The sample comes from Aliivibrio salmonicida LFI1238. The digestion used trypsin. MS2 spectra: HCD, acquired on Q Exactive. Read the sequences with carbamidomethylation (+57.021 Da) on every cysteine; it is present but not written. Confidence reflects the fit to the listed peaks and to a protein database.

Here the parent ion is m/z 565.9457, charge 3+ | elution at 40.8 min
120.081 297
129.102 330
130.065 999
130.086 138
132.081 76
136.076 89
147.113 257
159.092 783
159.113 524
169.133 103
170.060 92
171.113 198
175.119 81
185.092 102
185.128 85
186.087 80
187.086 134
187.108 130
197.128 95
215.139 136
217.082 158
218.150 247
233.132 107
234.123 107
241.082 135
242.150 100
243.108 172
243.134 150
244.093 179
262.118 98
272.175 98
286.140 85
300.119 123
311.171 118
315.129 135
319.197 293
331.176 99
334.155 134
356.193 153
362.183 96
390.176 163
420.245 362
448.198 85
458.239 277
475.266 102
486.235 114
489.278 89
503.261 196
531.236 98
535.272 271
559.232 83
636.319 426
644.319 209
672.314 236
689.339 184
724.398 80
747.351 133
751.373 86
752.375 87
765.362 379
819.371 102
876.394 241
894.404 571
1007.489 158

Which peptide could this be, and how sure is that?
LGANFWIEETDTTAK - 0.99

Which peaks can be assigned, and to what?
mz,ion
120.081,F immonium
129.102,y1-H2O
130.086,y1-NH3
147.113,y1
159.092,W immonium
171.113,b2
186.087,int(AN)
215.139,int(IE-CO)
217.082,int(TD)
218.150,y2
234.123,int(NF-CO)
242.150,b3
243.108,int(GAN)
243.134,int(IE)
262.118,int(NF)
319.197,y3
334.155,int(FW)
356.193,b4
390.176,int(GANF)
420.245,y4
448.198,int(NFW)
475.266,a5
486.235,b5-NH3
503.261,b5
535.272,y5
636.319,y6
672.314,b6-NH3
689.339,b6
747.351,y7-H2O
765.362,y7
876.394,y8-H2O
894.404,y8
1007.489,y9

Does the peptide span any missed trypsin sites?
Zero missed sites.

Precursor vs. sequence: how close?
That is an error of +0.1 ppm, since the calculated m/z is 565.9457.